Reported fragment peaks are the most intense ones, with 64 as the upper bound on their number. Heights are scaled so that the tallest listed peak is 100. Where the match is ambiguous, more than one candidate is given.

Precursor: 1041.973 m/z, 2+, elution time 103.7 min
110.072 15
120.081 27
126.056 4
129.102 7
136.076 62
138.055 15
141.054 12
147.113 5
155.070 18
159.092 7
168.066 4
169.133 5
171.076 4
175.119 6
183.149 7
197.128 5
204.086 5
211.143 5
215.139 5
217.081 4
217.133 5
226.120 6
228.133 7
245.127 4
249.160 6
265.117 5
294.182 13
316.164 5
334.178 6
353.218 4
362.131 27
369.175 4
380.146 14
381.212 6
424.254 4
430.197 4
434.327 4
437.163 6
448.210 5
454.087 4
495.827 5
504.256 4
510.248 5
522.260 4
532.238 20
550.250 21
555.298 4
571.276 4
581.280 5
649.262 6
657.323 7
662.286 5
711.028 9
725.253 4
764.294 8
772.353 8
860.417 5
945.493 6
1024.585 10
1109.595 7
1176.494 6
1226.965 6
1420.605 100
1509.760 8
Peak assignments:
120.081,immonium F
129.102,y1-H2O
136.076,immonium Y
147.113,y1
183.149,internal IP-CO
211.143,internal IP
217.081,b2
217.133,internal PF-CO
245.127,internal PF
265.117,internal TY
316.164,internal PFA
334.178,internal YIG
362.131,b3-H2O
380.146,b3
381.212,y3
510.248,y4
532.238,b5-H2O
550.250,b5
649.262,internal PFASMD
657.323,y5
662.286,y11++
772.353,y6
1176.494,y10
1420.605,y12
Top candidate: DTYIGIPFASMDDFEFSK
How sure: very high, 98%
Molecular formula: C96H135N19O31S
Explained intensity: 59%
Bonds covered: 11 of 17
Protein's organism: Apis mellifera
Order taken from the database: D1-T2, I4-G5, A9-D12, F16-S17

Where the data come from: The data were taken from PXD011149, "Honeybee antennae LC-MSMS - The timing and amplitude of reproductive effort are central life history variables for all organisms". The sample analysed here came from Apis mellifera. Cleavage enzyme: trypsin. Acquisition was done on Q Exactive.